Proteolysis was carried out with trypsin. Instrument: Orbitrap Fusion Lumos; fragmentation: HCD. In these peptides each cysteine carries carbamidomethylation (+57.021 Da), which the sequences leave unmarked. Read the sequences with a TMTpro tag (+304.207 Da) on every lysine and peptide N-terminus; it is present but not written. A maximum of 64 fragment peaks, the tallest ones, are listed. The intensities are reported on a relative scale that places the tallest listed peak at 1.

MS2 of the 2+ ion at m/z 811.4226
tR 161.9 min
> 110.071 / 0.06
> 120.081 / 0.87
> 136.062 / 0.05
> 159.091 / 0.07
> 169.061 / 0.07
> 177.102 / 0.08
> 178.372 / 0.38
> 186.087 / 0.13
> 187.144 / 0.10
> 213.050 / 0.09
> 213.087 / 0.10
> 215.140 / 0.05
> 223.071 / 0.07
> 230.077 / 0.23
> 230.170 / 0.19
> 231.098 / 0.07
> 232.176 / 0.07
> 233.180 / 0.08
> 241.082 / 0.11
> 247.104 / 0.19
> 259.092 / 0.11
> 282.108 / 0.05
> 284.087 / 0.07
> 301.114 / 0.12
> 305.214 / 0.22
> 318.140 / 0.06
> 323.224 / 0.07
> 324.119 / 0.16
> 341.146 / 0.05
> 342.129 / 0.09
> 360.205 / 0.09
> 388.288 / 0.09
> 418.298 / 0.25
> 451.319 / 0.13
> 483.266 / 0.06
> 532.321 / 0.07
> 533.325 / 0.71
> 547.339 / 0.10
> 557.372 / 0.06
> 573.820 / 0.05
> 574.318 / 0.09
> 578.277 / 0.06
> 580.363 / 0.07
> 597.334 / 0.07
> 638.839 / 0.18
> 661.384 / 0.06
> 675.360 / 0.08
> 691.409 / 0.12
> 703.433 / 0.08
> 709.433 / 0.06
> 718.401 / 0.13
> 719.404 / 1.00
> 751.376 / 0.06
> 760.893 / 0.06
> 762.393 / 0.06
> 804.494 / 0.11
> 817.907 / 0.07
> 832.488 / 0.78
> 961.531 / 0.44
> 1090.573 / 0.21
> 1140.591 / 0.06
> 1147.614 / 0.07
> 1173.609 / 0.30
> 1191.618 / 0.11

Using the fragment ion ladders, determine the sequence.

From precursor m/z 811.4226 and charge 2+, the neutral mass comes to 1620.831 Da.

In the b series, reading runs from the N-terminus and begins at a proton (1.007):
b1 418.298: +417.291 = L/I with the terminal +304.21
b2 533.325: +115.027 = D
b3 719.404: +186.079 = W
b4 832.488: +113.084 = L/I
b5 961.531: +129.043 = E
b6 1090.573: +129.042 = E
b7 1191.618: +101.045 = T
Last b -> MH+ - H2O (whole peptide): 412.21 = a gap, not read here

These steps get as far as LDWLEET[gap 412.21], leaving the gaps open. Read L as L or I.

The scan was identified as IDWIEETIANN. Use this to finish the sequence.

- IANN: calculated 412.207, observed 412.21
Its calculated mass is 1620.832 Da, and the precursor gives 1620.831.

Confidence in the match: almost certain
Fragment assignments:
y2	247.104
y3	318.140
b1	418.298
b2	533.325
b3	719.404
b4	832.488
b5	961.531
b6	1090.573
b7	1191.618
y2-NH3	230.077
y3-NH3	301.114
b7-H2O	1173.609
a3	691.409
a4	804.494
int(AN)	186.087
int(TI-CO)	187.144
int(ET-H2O)	213.087
int(TI)	215.140
int(ET)	231.098
int(EE-H2O)	241.082
int(EE)	259.092
immonium W	159.091
cleaved tag	305.214